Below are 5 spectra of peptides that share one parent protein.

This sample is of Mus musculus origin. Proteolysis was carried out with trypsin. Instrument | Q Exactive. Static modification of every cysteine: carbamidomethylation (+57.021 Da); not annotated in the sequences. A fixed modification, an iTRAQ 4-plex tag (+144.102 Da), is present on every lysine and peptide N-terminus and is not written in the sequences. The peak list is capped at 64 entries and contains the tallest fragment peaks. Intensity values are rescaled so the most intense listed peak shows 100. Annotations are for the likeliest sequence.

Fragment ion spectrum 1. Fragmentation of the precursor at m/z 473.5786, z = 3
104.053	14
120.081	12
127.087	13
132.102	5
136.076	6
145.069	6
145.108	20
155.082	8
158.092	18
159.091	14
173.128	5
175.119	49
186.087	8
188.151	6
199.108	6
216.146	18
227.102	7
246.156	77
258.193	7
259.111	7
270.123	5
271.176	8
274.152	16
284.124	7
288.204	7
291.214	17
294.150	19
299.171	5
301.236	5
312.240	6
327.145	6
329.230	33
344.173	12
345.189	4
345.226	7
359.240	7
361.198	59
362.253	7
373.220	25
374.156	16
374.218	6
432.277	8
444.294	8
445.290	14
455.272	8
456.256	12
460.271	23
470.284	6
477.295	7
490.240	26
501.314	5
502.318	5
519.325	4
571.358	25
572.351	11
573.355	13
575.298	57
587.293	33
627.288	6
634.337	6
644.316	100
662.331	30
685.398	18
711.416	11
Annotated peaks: y1 +R (175.119); y2 +W (361.198); y3 +E (490.240); y4 +P (587.293); y4++ (294.150); y5 +G (644.316); b1 +A (216.146); b2 +L (329.230); b3 +M (460.271); b4 +D (575.298); b5 +S (662.331); y1-NH3 (158.092); y2-NH3 (344.173); y5-NH3 (627.288); a1 (188.151); a2 (301.236); a3 (432.277); a5 (634.337); internal GP-CO (127.087); internal GP (155.082); internal PE-CO (199.108); internal PE (227.102); internal GPE (284.124); imm M (104.053); imm W (159.091); intact tag (145.108)
Call: ALMDSLGPEWR
Reliability: 99%

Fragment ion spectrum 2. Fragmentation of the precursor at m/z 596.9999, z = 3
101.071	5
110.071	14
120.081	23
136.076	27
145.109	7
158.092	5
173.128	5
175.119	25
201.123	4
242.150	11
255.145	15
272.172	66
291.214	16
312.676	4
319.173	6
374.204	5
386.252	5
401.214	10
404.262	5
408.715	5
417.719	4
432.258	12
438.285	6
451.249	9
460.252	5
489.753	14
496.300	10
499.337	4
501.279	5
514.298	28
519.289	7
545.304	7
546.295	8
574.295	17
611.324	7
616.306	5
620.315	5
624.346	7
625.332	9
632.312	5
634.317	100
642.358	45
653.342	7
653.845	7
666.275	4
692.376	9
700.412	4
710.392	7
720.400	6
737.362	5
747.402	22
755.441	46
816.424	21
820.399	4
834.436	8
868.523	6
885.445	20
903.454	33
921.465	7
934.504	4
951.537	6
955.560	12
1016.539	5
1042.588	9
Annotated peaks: y1 +R (175.119); y2 +P (272.172); y3 +E (401.214); y4 +I (514.298); y5 +Q (642.358); y6 +L (755.441); y7 +L (868.523); y8 +S (955.560); y9 +S (1042.588); b2 +SS (319.173); b3 +L (432.258); b4 +S (519.289); b5 +D (634.317); b6 +I (747.402); b7 +S (834.436); b8 +S (921.465); y1-NH3 (158.092); y2-NH3 (255.145); y5-H2O (624.346); y5-NH3 (625.332); y5-H2O++ (312.676); b4-H2O (501.279); b5-H2O (616.306); b7-H2O (816.424); b8-H2O (903.454); b9-H2O (1016.539); a3 (404.262); internal SL-CO (173.128); internal SL (201.123); internal LQ (242.150); imm Q (101.071); intact tag (145.109)
Call: SSLSDISSLLQIEPR
Reliability: 99%

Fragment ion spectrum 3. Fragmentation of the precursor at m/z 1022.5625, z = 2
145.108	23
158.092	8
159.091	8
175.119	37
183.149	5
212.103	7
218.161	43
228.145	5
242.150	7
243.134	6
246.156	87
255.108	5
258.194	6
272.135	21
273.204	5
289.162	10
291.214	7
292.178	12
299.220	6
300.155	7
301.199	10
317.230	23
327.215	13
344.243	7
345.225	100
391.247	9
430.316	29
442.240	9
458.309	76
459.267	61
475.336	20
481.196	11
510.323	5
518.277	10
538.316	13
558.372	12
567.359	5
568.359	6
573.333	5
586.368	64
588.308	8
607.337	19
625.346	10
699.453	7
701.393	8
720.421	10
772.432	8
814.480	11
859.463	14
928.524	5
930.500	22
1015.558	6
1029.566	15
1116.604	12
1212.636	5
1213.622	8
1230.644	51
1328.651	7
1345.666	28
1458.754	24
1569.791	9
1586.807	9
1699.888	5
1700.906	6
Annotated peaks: y1 +R (175.119); y2 +N (289.162); y4 +GI (459.267); y5 +E (588.308); y6 +L (701.393); y7 +A (772.432); y8 +S (859.463); y9 +A (930.500); y10 +V (1029.566); y11 +S (1116.604); y12 +N (1230.644); y13 +D (1345.666); y14 +I (1458.754); y15 +Q (1586.807); y16 +L (1699.888); b1 +T (246.156); b2 +V (345.225); b3 +L (458.309); b4 +Q (586.368); b5 +I (699.453); b6 +D (814.480); b7 +N (928.524); b8 +S (1015.558); y1-NH3 (158.092); y2-NH3 (272.135); y4-NH3 (442.240); y12-H2O (1212.636); y12-NH3 (1213.622); y13-NH3 (1328.651); y15-NH3 (1569.791); b2-H2O (327.215); b4-H2O (568.359); a1 (218.161); a2 (317.230); a3 (430.316); a4 (558.372); internal LQ (242.150); internal LE (243.134); internal LEG (300.155); intact tag (145.108)
Call: TVLQIDNSVASALEGINR
Reliability: 99%

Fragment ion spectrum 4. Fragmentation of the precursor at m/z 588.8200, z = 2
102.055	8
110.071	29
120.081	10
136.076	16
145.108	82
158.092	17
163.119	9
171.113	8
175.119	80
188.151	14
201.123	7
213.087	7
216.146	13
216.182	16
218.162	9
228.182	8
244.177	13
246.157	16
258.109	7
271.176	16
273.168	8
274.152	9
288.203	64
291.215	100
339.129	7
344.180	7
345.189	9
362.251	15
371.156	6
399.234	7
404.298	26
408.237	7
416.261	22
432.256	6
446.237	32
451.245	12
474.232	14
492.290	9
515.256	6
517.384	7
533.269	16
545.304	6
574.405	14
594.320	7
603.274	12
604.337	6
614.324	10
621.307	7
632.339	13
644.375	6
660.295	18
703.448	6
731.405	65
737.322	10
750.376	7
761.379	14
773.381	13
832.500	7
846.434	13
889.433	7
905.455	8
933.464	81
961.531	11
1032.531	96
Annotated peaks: y1 +R (175.119); y2 +L (288.203); y3 +Q (416.261); y4 +E (545.304); y5 +V (644.375); y6 +S (731.405); y7 +D (846.434); y8 +S (933.464); b1 +V (244.177); b3 +SD (446.237); b4 +S (533.269); b5 +V (632.339); b6 +E (761.379); b7 +Q (889.433); y1-NH3 (158.092); y2-NH3 (271.176); y3-NH3 (399.234); b4-H2O (515.256); b5-H2O (614.324); a1 (216.182); internal EQ (258.109); imm E (102.055); intact tag (145.108)
Call: VSDSVEQLR
Reliability: 99%

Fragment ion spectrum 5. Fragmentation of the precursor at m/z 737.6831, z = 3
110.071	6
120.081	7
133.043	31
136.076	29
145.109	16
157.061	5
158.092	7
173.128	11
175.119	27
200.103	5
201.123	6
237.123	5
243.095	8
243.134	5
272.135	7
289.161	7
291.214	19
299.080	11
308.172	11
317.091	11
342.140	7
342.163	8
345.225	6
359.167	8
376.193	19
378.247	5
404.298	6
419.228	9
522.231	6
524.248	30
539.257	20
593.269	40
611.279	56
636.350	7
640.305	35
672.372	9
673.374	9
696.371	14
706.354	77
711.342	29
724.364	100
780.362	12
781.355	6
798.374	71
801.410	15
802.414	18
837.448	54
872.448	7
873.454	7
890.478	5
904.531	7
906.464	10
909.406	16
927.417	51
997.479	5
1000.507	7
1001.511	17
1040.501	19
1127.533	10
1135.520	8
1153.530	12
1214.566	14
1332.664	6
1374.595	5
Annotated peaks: y1 +R (175.119); y2 +N (289.161); y3 +S (376.193); y4 +Y (539.257); y5 +T (640.305); y6 +A (711.342); y7 +S (798.374); y8 +E (927.417); y9 +L (1040.501); y10 +S (1127.533); y11 +S (1214.566); y12 +C (1374.595); b1 +Y (308.172); b3 +SE (524.248); b4 +S (611.279); b5 +L (724.364); b6 +L (837.448); b7 +C (997.479); y1-NH3 (158.092); y2-NH3 (272.135); y3-NH3 (359.167); y4-NH3 (522.231); y7-H2O (780.362); y7-NH3 (781.355); y8-H2O (909.406); b4-H2O (593.269); b5-H2O (706.354); b9-H2O (1153.530); a5 (696.371); internal SL-CO (173.128); internal SL (201.123); internal LE (243.134); imm C(cam) (133.043); imm Y (136.076); intact tag (145.109)
Call: YSESLLCSSLESATYSNR
Reliability: 99%

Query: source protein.
Mitochondrial import receptor subunit TOM34 (Tomm34, Q9CYG7).

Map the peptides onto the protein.
VSDSVEQLR (5-13), TVLQIDNSVASALEGINR (110-127), ALMDSLGPEWR (131-141), YSESLLCSSLESATYSNR (216-233), SSLSDISSLLQIEPR (279-293).

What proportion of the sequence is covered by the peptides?
23% (71 of 309 residues).